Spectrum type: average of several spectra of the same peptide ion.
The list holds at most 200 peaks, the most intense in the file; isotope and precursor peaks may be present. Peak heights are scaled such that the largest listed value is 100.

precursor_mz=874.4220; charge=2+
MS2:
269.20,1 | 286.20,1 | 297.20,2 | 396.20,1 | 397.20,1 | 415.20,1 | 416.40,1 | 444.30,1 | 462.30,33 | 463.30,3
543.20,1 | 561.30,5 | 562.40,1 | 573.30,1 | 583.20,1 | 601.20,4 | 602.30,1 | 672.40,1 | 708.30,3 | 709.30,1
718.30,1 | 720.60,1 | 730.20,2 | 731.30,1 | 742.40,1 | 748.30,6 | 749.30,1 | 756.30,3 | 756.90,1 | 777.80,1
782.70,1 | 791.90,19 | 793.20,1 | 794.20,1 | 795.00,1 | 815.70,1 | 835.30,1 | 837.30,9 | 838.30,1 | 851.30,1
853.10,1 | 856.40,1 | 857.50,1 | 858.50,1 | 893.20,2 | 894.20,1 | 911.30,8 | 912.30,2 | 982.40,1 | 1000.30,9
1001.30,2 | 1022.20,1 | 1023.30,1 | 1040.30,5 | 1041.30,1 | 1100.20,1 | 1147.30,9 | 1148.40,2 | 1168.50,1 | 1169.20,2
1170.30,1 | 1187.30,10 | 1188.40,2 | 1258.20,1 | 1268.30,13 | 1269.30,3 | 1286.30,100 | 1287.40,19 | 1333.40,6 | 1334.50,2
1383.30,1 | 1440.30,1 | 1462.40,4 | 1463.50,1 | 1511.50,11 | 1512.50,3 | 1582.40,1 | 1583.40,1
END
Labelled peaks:
* 462.30 = y5
* 561.30 = y6
* 708.30 = y7
* 837.30 = y8
* 1000.30 = y9
* 1147.30 = y10
* 1333.40 = y11
* 1462.40 = y12
* 601.20 = b5
* 748.30 = b6
* 911.30 = b7
* 1040.30 = b8
* 1187.30 = b9
* 1286.30 = b10
* 1511.50 = b13
* 893.20 = b7-H2O
* 1169.20 = b9-H2O
* 1268.30 = b10-H2O
* 463.30 = y5+i
* 562.40 = y6+i
* 602.30 = b5+i
* 709.30 = y7+i
* 749.30 = b6+i
* 838.30 = y8+i
* 894.20 = b7-H2O+i
* 912.30 = b7+i
* 1001.30 = y9+i
* 1041.30 = b8+i
* 1148.40 = y10+i
* 1170.30 = b9-H2O+i
* 1188.40 = b9+i
* 1269.30 = b10-H2O+i
* 1287.40 = b10+i
* 1334.50 = y11+i
* 1463.50 = y12+i
* 1512.50 = b13+i
Peptide call: SVVEWFYEFVPGAAF
Probability: 0.99
Alternative assignments: none found
Calculated mass: 1746.8294 Da
Explained intensity: 87%
Bonds covered: 9 of 14
From protein: Vitellogenin-2 (VTG2, P02845)
Stretches of unproven order: S1-V3, P11-A13, A14-F15

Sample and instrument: The sample originates from Gallus gallus. Tandem mass spectra were obtained by CID. The fragment scans are low resolution (about ±0.5 m/z).